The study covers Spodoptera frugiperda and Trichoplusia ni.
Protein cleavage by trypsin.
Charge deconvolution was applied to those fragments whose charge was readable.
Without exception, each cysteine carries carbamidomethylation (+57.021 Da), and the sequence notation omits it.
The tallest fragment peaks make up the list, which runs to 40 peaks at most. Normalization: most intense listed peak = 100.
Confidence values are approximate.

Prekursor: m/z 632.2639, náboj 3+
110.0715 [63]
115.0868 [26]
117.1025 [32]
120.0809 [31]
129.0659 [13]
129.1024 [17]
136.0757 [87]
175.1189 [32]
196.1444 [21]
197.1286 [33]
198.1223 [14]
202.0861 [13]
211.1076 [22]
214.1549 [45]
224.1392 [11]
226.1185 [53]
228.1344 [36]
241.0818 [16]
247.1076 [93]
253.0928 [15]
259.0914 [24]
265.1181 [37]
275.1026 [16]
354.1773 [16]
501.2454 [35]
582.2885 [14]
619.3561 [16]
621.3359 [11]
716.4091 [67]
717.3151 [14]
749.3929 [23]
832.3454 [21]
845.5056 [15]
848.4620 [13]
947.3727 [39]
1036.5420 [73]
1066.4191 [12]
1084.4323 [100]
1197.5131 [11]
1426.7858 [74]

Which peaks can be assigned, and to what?
175.1189 → y1 +R
501.2454 → y3 +YY
717.3151 → y5 +TD
832.3454 → y6 +D
947.3727 → y7 +D
1084.4323 → y8 +H
1197.5131 → y9 +I
1066.4191 → y8-H2O
275.1026 → b2-H2O
265.1181 → a2
110.0715 → imm. H
120.0809 → imm. F
136.0757 → imm. Y

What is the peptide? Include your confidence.
EYEEFIHDDTDYYR
ID confidence: 99%
Close rivals: nothing close

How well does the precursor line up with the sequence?
With a calculated m/z of 632.2637, the error comes to +0.3 ppm.